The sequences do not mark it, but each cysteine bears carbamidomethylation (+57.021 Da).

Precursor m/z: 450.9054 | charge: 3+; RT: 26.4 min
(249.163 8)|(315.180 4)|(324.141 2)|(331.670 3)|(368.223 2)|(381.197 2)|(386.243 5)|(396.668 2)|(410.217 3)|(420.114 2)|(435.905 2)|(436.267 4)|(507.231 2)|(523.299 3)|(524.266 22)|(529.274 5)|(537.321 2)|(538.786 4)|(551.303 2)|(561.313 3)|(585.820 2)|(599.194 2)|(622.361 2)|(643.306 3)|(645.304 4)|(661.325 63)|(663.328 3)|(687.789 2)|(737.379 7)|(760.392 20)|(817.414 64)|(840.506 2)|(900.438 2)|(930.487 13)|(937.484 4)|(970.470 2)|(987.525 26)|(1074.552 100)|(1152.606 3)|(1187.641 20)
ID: YISGLGVHWYR (99%)
Molecular formula: C65H91N17O15 | Calculated mass: 1349.6881 Da | Precursor mass error: +4.7 ppm | Intensity explained: 77% | Bond coverage: 7 of 10 | Stretches of unproven order: G4-L5, W9-R11
Matched peaks: 249.163 a2, 507.231 y3-NH3, 524.266 y3, 529.274 y9-NH3 2+, 661.325 y4, 760.392 y5, 817.414 y6, 987.525 y8, 1074.552 y9, 1187.641 y10

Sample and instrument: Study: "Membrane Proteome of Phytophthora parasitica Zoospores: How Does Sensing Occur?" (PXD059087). Sampled organism(s): Phytophthora nicotianae. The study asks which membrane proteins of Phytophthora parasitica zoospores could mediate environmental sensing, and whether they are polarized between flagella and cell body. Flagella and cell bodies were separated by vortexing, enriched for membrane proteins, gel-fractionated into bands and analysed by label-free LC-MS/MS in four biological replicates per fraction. The proteins underwent trypsin digestion. Spectrometer: timsTOF Pro.